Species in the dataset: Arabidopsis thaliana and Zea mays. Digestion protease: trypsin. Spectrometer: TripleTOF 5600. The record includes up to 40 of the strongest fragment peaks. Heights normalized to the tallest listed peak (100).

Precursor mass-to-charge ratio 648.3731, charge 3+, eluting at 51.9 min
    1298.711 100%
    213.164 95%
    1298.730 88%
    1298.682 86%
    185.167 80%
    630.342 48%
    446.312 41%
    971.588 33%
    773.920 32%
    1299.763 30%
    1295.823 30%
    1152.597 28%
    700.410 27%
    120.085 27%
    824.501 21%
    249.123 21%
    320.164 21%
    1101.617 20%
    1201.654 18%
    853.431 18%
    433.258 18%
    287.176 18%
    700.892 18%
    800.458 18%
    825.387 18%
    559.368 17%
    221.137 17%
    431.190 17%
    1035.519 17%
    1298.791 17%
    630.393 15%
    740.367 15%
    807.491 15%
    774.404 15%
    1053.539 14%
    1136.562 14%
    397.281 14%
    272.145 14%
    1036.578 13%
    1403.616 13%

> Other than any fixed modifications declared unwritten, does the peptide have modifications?
Nope.

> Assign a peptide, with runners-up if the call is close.
VLLAFTPTEFQHLSIVK (99%)

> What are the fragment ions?
185.167,a2
213.164,b2
249.123,int. FT
320.164,int. AFT
397.281,b4
446.312,y4
559.368,y5
700.410,y12(2+)
773.920,y13(2+)
800.458,y14-H2O(2+)
807.491,y7-NH3
824.501,y7
971.588,y8
1101.617,b10-H2O
1201.654,y10
1298.711,y11